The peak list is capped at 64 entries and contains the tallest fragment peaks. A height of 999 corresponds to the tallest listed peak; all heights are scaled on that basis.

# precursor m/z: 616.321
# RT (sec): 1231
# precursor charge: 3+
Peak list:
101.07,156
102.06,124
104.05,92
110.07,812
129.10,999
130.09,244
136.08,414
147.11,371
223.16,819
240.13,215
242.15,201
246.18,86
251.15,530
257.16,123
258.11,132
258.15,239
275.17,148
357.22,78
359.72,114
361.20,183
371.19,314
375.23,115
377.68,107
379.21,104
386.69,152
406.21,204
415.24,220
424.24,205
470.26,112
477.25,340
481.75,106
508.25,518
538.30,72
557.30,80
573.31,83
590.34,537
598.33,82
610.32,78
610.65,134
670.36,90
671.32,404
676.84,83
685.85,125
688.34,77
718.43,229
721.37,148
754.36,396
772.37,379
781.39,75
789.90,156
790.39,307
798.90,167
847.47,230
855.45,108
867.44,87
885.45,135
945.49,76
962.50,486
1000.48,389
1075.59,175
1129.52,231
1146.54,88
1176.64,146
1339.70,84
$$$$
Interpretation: HIQEYTLDEKLAMQK - uncertain; alternatively HIQEYTIDEKLAMQK - uncertain
The sequence fits with Ile and with Leu.
Peak assignments (best match):
147.11	y1 +K
275.17	y2 +Q
406.21	y3 +M
477.25	y4 +A
590.34	y5 +L
718.43	y6 +K
359.72	y6++
847.47	y7 +E
424.24	y7++
962.50	y8 +D
481.75	y8++
1075.59	y9 +L
538.30	y9++
1176.64	y10 +T
1339.70	y11 +Y
670.36	y11++
798.90	y13++ +QE
855.45	y14++ +I
251.15	b2 +HI
379.21	b3 +Q
508.25	b4 +E
671.32	b5 +Y
772.37	b6 +T
386.69	b6++
885.45	b7 +L
1000.48	b8 +D
1129.52	b9 +E
685.85	b11++ +KL
721.37	b12++ +A
129.10	y1-H2O
130.09	y1-NH3
257.16	y2-H2O
258.15	y2-NH3
573.31	y5-NH3
415.24	y7-H2O++
789.90	y13-H2O++
790.39	y13-NH3++
361.20	b3-H2O
754.36	b6-H2O
377.68	b6-H2O++
867.44	b7-H2O
676.84	b11-H2O++
223.16	a2
610.32	prec-H2O+++
610.65	prec-NH3+++
242.15	IQ internal
258.11	QE internal
371.19	IQE internal
101.07	Q immonium
102.06	E immonium
104.05	M immonium
110.07	H immonium
136.08	Y immonium

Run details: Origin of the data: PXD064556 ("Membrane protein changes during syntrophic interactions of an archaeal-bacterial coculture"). The study's record names Nitratidesulfovibrio vulgaris str. Hildenborough and Methanococcus maripaludis S2. The sample: material: whole cells; medium: CCMA medium, anaerobic, 37 °C; time: stationary phase. Digest: trypsin. Measured on Orbitrap Exploris 480 (HCD).